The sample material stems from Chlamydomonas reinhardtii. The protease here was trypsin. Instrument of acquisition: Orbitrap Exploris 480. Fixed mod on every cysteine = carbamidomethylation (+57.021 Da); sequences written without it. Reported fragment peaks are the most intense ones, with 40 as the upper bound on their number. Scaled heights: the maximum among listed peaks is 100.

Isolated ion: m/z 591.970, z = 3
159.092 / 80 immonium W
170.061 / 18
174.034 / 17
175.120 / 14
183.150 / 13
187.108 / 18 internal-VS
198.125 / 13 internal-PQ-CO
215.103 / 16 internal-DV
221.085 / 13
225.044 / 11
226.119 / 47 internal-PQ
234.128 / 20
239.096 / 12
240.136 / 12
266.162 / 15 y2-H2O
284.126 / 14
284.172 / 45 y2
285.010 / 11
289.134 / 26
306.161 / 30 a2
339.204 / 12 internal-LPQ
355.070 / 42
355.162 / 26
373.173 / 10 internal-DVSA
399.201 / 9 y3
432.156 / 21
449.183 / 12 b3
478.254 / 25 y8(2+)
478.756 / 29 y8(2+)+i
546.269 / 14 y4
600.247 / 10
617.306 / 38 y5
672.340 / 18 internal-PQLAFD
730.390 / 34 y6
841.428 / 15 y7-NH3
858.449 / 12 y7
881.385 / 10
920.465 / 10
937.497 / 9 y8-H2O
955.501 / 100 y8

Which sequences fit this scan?
WFDVSALPQLAFDHK
How sure: 99%

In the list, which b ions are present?
b3.